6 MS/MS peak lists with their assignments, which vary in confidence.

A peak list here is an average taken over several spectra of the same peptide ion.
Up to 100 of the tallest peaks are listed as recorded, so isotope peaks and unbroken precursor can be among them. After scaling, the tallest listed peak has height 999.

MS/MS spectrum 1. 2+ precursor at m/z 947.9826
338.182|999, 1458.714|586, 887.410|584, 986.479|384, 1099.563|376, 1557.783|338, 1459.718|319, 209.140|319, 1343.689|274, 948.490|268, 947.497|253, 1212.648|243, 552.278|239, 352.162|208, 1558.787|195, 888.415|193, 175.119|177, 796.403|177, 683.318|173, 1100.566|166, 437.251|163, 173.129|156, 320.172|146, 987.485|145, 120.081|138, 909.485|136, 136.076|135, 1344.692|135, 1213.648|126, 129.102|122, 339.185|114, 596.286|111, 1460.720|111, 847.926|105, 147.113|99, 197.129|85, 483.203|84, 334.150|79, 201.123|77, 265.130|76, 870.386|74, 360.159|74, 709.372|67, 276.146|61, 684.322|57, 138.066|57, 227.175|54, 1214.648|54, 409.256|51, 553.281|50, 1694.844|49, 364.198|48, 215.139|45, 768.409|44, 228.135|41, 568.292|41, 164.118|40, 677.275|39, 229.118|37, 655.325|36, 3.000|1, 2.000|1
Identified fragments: a2 (173.13) | internal VP (197.13) | b2 (201.12) | internal LI (227.18) | b3-H2O (320.17) | b3 (338.18) | b3 M+1 (339.19) | internal HVD (352.16) | internal DML (360.16) | a4 (409.26) | b4 (437.25) | internal HVDM (483.20) | b5 (552.28) | b5 M+1 (553.28) | a6 (655.33) | y5 (677.28) | b6 (683.32) | b6 M+1 (684.32) | a7 (768.41) | b7 (796.40) | y14^2 (847.93) | y7-NH3 (870.39) | y7 (887.41) | y7 M+1 (888.42) | b8 (909.49) | y8 (986.48) | y8 M+1 (987.49) | y9 (1099.56) | y9 M+1 (1100.57) | y10 (1212.65) | y10 M+1 (1213.65) | y10 M+2 (1214.65) | y11 (1343.69) | y11 M+1 (1344.69) | y12 (1458.71) | y12 M+1 (1459.72) | y12 M+2 (1460.72) | y13 (1557.78) | y13 M+1 (1558.79) | y14 (1694.84)
Interpretation: TVHVDMLIVPLRDEEE [0.99]

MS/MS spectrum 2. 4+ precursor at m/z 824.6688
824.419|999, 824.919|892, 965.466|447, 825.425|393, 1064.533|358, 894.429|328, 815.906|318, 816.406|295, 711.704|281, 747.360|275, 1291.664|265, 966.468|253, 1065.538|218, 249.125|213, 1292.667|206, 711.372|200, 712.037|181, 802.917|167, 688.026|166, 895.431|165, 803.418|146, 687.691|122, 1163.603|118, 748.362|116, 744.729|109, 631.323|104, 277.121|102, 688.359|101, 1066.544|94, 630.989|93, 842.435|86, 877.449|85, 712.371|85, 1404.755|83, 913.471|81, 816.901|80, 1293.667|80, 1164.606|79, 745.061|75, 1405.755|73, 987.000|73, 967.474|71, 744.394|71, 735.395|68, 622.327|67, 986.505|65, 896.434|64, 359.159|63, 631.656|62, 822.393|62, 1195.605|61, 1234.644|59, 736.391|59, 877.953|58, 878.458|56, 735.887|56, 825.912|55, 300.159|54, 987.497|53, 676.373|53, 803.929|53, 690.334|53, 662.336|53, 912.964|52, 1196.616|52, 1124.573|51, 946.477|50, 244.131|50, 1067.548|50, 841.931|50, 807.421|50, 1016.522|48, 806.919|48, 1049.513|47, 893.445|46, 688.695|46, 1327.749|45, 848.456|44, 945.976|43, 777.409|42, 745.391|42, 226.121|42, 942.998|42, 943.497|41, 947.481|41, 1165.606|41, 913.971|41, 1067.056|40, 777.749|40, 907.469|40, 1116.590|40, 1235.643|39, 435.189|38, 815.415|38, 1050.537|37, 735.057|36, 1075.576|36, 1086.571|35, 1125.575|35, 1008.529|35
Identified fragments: b2 (249.13) | b4 (435.19) | b17^3 (630.99) | b17^3 M+1 (631.32) | b17^3 M+2 (631.66) | b6 (676.37) | b19^3 (687.69) | b19^3 M+1 (688.03) | b19^3 M+2 (688.36) | b19^3 M+3 (688.70) | b20^3 (711.37) | b20^3 M+1 (711.70) | b20^3 M+2 (712.04) | b20^3 M+3 (712.37) | b13^2 (735.89) | b13^2 M+1 (736.39) | b21^3 (744.39) | b21^3 M+1 (744.73) | b21^3 M+2 (745.06) | b21^3 M+3 (745.39) | b22^3 (777.41) | b22^3 M+1 (777.75) | b15^2 (841.93) | b15^2 M+1 (842.44) | b8 (848.46) | b16^2 (877.45) | b16^2 M+1 (877.95) | b16^2 M+2 (878.46) | y17^2 (913.47) | y17^2 M+1 (913.97) | b17^2 (945.98) | b17^2 M+1 (946.48) | y28^3 (1016.52) | y20^2 (1086.57) | b10 (1124.57) | b10 M+1 (1125.58) | b11 (1195.61) | b11 M+1 (1196.62)
Interpretation: TFADKLATFEAKFPDAHLGAVVAFGNN[Deamidated]TWR [0.55]; else TFADKLATFEAKFPDAHLGAVVAFGN[Deamidated]NTWR [0.45]

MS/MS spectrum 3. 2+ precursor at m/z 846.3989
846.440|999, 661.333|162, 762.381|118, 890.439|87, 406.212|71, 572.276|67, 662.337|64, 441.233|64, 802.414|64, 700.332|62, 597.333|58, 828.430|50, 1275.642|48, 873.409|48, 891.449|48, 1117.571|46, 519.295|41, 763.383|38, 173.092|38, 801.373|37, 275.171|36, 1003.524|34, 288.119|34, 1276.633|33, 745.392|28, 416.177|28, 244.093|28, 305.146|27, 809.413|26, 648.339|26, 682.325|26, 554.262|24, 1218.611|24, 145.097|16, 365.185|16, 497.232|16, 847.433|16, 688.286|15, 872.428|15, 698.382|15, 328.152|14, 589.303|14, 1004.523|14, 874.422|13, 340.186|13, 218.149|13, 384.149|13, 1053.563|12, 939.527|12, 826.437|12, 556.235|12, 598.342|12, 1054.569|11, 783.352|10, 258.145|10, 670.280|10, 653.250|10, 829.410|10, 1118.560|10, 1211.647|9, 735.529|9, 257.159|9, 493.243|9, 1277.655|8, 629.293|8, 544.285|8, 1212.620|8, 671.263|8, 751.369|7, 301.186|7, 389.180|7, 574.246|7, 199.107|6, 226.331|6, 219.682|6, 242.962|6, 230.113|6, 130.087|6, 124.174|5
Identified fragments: y1-NH3 (130.09) | a2 (145.10) | b2 (173.09) | y2 (218.15) | b3 (288.12) | y3-CH4SO (301.19) | y3 (365.19) | b4 (416.18) | y4 (493.24) | b6-H2O (556.24) | b6 (574.25) | y6-CH4SO (597.33) | y6-CH4SO M+1 (598.34) | y6 (661.33) | y6 M+1 (662.34) | b7-H2O (671.26) | y7-CH4SO (698.38) | y7 (762.38) | y7 M+1 (763.38) | y8-CH4SO (826.44) | y8-H2O (872.43) | y8-NH3 (873.41) | y8-NH3 M+1 (874.42) | y8 (890.44) | y8 M+1 (891.45) | y9-CH4SO (939.53) | y9 (1003.52) | y9 M+1 (1004.52) | y10 (1118.56) | y12-CH4SO (1212.62)
Interpretation: TADQGTN[Deamidated]IQTPAQM[Oxidation]AK [0.98]

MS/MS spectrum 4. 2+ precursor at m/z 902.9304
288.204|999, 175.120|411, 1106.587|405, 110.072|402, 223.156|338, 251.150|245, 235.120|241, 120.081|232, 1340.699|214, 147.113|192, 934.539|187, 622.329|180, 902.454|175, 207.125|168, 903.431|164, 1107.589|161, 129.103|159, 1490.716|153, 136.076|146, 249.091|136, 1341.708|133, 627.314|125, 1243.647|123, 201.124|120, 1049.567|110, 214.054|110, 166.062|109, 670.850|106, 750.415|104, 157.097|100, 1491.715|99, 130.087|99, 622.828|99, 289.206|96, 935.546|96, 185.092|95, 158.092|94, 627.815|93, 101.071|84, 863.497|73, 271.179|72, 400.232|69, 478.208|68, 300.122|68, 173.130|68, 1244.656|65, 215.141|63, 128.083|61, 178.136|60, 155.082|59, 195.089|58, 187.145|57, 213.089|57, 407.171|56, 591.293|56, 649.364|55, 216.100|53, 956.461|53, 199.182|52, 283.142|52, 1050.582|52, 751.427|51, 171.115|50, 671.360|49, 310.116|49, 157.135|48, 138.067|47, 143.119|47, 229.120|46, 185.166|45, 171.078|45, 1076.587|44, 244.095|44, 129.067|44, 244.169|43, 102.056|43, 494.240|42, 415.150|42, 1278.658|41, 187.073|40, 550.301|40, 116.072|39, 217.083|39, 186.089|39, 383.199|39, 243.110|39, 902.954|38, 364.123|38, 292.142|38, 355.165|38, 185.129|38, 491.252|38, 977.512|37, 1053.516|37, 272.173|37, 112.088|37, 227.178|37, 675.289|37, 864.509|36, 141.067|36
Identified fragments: H immonium (110.07) | R-NH3 immonium (112.09) | F immonium (120.08) | internal AI-CO (157.14) | y1-NH3 (158.09) | internal TV-CO (173.13) | y1 (175.12) | b2-CH4SO (185.09) | internal AI (185.13) | internal DA (187.07) | internal IT-CO (187.15) | internal HG (195.09) | internal TV (201.12) | internal PH-CO (207.13) | internal IT (215.14) | internal N[Deamidated]T (217.08) | internal DL (229.12) | internal PH (235.12) | internal GDA (244.10) | b2 (249.09) | y2-NH3 (271.18) | y2 (288.20) | y2 M+1 (289.21) | internal PHG (292.14) | b3-CH4SO (300.12) | internal HGD (310.12) | b3 (364.12) | internal PHGD (407.17) | internal PHGDA (478.21) | y4 (550.30) | internal PHGDAI (591.29) | y11^2 (622.33) | y11^2 M+1 (622.83) | y5 (649.36) | y12^2 (670.85) | y12^2 M+1 (671.36) | y6 (750.42) | y6 M+1 (751.43) | y7 (863.50) | y7 M+1 (864.51) | y8 (934.54) | y8 M+1 (935.55) | y9 (1049.57) | y9 M+1 (1050.58) | y10 (1106.59) | y10 M+1 (1107.59) | y11 (1243.65) | y11 M+1 (1244.66) | y12 (1340.70) | y12 M+1 (1341.71)
Interpretation: TM[Oxidation]N[Deamidated]TPHGDAITVFDLR [0.99]

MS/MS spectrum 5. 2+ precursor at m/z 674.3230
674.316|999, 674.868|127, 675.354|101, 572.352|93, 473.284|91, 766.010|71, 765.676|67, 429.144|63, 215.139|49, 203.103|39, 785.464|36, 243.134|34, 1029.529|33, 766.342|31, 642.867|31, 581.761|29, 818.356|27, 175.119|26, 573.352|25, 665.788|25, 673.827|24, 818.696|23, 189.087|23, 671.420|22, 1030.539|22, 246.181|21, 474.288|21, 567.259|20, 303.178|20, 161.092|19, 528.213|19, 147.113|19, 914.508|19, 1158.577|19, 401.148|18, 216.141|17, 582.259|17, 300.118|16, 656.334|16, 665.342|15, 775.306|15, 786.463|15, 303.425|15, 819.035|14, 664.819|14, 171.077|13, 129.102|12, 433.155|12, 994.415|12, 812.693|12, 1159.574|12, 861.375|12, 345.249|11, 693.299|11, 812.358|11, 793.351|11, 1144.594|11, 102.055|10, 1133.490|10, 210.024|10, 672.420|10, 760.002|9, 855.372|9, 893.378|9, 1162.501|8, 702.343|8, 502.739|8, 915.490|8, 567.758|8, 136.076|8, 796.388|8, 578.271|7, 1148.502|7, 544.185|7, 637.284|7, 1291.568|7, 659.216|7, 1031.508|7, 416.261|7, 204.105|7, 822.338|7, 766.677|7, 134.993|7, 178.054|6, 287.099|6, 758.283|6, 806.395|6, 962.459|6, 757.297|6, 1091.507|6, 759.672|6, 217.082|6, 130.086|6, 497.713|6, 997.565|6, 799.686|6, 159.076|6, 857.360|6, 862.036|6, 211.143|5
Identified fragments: E immonium (102.06) | a2 (161.09) | b2-H2O (171.08) | y1 (175.12) | b2 (189.09) | b3-H2O (300.12) | y2 (303.18) | y3 (416.26) | b4 (433.16) | y4 (473.28) | y4 M+1 (474.29) | b5-H2O (544.19) | y5 (572.35) | y5 M+1 (573.35) | b6-H2O (659.22) | y6 (671.42) | y6 M+1 (672.42) | precursor^2 (674.32) | b7-H2O (758.28) | b8-H2O (857.36) | y8 (915.49)
Interpretation: TSEDEN[Deamidated]VVGLQR [0.99]

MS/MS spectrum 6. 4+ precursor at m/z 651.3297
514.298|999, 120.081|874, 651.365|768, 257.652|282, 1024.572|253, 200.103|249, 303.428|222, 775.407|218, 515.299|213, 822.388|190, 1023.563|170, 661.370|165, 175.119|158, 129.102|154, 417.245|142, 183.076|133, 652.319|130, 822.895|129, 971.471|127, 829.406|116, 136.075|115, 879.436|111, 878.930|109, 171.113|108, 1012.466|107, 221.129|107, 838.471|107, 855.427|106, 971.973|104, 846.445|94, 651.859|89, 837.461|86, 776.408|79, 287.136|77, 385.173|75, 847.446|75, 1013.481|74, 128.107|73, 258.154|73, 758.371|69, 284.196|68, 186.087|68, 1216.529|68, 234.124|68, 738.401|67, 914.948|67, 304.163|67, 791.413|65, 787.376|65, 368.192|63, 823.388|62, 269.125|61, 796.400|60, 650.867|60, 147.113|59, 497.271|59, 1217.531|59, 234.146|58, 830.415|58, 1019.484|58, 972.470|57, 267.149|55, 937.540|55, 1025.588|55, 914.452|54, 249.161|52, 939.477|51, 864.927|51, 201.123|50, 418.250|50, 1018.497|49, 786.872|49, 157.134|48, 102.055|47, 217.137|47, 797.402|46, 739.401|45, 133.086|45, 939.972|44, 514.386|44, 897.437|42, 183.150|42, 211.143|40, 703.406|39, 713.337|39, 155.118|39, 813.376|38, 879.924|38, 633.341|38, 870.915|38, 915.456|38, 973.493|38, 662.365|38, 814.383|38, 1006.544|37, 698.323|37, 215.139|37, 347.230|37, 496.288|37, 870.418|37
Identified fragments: E immonium (102.06) | F immonium (120.08) | Y immonium (136.08) | y1 (175.12) | internal PI-CO (183.15) | internal AN (186.09) | internal PI (211.14) | a2 (221.13) | y4^2 (257.65) | y4^2 M+1 (258.15) | y2-NH3 (287.14) | y2 (304.16) | y3 (417.25) | y3 M+1 (418.25) | y4-H2O (496.29) | y4-NH3 (497.27) | y4 (514.30) | y4 M+1 (515.30) | b5 (633.34) | y5 (661.37) | y5 M+1 (662.37) | b12-H2O^2 (713.34) | y6-NH3 (758.37) | y6 (775.41) | y6 M+1 (776.41) | b13^2 (786.87) | b13^2 M+1 (787.38) | b6 (796.40) | b6 M+1 (797.40) | b14-H2O^2 (813.38) | b14^2 (822.39) | b14^2 M+1 (822.90) | b14^2 M+2 (823.39) | y7-NH3 (829.41) | y7-NH3 M+1 (830.42) | y7 (846.45) | y7 M+1 (847.45) | b15-NH3^2 (870.42) | b15-NH3^2 M+1 (870.92) | b15^2 (878.93) | b15^2 M+1 (879.44) | b15^2 M+2 (879.92) | b7 (897.44) | b16^2 (914.45) | b16^2 M+1 (914.95) | b16^2 M+2 (915.46) | b17^2 (971.47) | b17^2 M+1 (971.97) | b17^2 M+2 (972.47) | b8 (1012.47) | b8 M+1 (1013.48) | b10 (1216.53) | b10 M+1 (1217.53)
Interpretation: TFLRDYTDGM[Oxidation]KVEALANFPIER [0.99]

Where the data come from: Source organism: Escherichia coli. Fragmentation: HCD.